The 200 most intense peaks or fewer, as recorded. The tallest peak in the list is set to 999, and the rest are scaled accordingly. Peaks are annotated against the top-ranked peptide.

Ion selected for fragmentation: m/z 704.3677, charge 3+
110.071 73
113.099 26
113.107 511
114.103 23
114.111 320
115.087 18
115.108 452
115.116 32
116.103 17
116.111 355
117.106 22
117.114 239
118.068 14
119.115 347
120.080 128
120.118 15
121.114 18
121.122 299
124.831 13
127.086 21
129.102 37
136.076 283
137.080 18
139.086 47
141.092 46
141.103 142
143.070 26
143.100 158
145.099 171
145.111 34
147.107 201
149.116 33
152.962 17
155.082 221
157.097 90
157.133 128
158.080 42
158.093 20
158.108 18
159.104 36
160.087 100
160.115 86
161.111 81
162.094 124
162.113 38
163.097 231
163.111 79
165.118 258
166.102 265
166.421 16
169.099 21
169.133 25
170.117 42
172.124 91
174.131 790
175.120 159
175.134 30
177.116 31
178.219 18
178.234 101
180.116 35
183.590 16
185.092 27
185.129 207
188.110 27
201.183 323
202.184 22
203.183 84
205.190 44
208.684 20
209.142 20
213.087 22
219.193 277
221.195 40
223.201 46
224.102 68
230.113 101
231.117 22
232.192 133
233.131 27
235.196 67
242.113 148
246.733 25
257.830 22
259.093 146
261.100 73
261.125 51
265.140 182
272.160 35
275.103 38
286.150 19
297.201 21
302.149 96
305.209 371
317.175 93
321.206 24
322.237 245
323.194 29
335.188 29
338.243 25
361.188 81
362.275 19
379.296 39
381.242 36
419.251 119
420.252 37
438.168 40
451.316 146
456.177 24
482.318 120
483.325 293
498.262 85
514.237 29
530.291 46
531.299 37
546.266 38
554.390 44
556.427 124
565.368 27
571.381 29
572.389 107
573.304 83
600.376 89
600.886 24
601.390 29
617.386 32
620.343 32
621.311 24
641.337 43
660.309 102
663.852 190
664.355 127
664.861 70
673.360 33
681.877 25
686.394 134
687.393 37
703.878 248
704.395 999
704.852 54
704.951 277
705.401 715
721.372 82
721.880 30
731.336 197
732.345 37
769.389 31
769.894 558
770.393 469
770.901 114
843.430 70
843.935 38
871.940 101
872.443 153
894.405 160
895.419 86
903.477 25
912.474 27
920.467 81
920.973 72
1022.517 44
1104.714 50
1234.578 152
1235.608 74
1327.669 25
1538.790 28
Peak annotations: tag reporter = 113.11, tag reporter = 114.10, tag reporter = 114.11, tag reporter = 115.11, tag reporter = 115.12, tag reporter = 116.10, tag reporter = 116.11, tag reporter = 117.11, tag reporter = 117.11, tag reporter = 119.12, tag reporter = 120.12, tag reporter = 121.11, tag reporter = 121.12, imm. Y = 136.08, imm. Y iso1 = 137.08, a_2 = 157.13, y_1-NH3 = 158.09, y_1 = 175.12, b_2 = 185.13, int SPG-H2O = 224.10, int SPG = 242.11, b_3 = 272.16, y_2-H2O = 286.15, int PGF = 302.15, y_4 = 546.27, b_6 = 573.30, y_5 = 660.31, y_8^2 = 663.85, y_8^2 iso1 = 664.36, y_8^2 iso2 = 664.86, b_10-H2O^2 = 681.88, y_9^2 = 721.37, y_9^2 iso1 = 721.88, y_6 = 731.34, y_6 iso1 = 732.35, y_10^2 = 769.89, y_10^2 iso1 = 770.39, y_10^2 iso2 = 770.90, y_11^2 = 843.43, y_11^2 iso1 = 843.94, y_12^2 = 871.94, y_12^2 iso1 = 872.44, y_7 = 894.41, y_13^2 = 920.47, y_13^2 iso1 = 920.97, y_10 = 1538.79
Leading candidate: LASPGFPDK[iTRAQ8plex]YANNQER (0.99)
Modified residues: an iTRAQ 8-plex tag on K9; Calculated monoisotopic mass: 2110.0750 Da; Explained intensity: 37%; Protein match: Complement C1s subcomponent (MASP2, E1BJ49); Protein positions: 30-45; Organism: Bos taurus; Measured neutral mass: 2110.081 Da

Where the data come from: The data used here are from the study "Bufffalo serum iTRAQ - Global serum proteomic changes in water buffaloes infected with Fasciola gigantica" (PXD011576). The origin of the sample is Bos taurus. Recorded for this sample: material: serum; extract: abundant protein depletion (ProteoMiner), tryptic peptides. Peptides were produced with trypsin as the protease. Acquisition: HCD on LTQ Orbitrap.